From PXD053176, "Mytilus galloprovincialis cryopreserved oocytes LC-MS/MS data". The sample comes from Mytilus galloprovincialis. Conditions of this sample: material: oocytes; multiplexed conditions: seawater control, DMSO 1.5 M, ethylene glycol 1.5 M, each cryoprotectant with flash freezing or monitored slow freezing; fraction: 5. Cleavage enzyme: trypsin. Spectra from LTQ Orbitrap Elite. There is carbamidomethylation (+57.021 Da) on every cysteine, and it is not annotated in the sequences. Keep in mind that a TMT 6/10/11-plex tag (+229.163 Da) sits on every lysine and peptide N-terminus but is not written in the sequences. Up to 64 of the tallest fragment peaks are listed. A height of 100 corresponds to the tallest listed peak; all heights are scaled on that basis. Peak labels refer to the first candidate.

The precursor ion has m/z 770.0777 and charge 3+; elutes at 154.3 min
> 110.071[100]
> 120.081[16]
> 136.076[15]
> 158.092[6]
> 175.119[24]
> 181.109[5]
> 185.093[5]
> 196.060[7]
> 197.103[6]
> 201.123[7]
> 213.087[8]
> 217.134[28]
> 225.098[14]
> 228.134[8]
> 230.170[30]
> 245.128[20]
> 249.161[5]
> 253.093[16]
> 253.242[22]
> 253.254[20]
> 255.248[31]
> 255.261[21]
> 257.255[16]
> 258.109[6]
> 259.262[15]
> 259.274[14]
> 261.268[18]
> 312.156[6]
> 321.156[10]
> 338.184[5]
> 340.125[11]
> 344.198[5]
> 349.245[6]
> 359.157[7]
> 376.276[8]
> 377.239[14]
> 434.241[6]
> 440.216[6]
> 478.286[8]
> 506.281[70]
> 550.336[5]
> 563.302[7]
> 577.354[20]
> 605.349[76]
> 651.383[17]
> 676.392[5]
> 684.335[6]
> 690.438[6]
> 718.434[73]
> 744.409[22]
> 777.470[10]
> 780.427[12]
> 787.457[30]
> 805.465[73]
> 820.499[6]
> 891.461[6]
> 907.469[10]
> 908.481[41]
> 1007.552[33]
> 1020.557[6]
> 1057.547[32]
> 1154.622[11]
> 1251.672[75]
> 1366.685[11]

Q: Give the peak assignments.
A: 175.12 y1; 338.18 y2; 550.34 y4; 651.38 y5; 780.43 y6; 908.48 y7; 1007.55 y8; 1251.67 y10; 377.24 b1; 506.28 b2; 605.35 b3; 718.43 b4; 805.47 b5; 1057.55 b7; 158.09 y1-NH3; 321.16 y2-NH3; 434.24 y3-NH3; 891.46 y7-NH3; 787.46 b5-H2O; 349.25 a1; 478.29 a2; 577.35 a3; 690.44 a4; 777.47 a5; 185.09 internal DP-CO; 197.10 internal SH-CO; 201.12 internal LS; 213.09 internal DP; 217.13 internal PF-CO; 225.10 internal SH; 228.13 internal VQ; 245.13 internal PF; 253.09 internal HD; 258.11 internal QE; 340.13 internal SHD; 344.20 internal PFV; 359.16 internal QET; 110.07 Imm-H; 120.08 Imm-F; 136.08 Imm-Y; 230.17 cleaved tag

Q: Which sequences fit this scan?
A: FEVLSHDPFVQETVLYR
Confidence: confident
Probably co-isolated: LQSGEYIALGQVETTLK, 3+, precursor 770.11. Ions: 376.28 y1; 744.41 b5; 820.50 y5; 907.47 b6; 1020.56 b7